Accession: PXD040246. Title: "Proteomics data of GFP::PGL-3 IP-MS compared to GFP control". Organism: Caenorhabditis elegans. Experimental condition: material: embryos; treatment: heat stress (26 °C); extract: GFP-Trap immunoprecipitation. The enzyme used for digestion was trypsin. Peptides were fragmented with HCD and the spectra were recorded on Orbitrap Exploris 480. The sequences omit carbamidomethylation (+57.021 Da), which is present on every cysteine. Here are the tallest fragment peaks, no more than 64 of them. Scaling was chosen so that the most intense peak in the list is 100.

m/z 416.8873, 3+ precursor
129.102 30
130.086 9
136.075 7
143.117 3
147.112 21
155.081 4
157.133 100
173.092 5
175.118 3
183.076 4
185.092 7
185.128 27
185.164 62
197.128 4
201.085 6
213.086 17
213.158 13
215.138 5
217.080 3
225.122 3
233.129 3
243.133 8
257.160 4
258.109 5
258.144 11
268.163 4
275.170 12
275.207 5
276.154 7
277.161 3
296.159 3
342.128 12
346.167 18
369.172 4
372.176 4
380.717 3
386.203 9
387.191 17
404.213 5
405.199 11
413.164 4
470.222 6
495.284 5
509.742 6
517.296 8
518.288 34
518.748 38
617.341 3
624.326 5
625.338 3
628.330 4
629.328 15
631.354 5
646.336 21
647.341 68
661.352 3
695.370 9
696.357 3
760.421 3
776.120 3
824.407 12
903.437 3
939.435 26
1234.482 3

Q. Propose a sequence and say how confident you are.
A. LVPDEAEGYKK, probability 0.99

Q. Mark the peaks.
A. 185.164 = a2, 518.748 = y9^2, 129.102 = y1-H2O, 939.435 = y8, 147.112 = y1, 346.167 = y9^3, 213.158 = b2, 824.407 = y7, 342.128 = internal PDE, 130.086 = y1-NH3, 695.370 = y6, 136.075 = immonium Y, 509.742 = y9-H2O^2, 470.222 = y8^2, 275.207 = y2, 495.284 = y4, 258.109 = internal AEG, 624.326 = y5, 413.164 = internal PDEA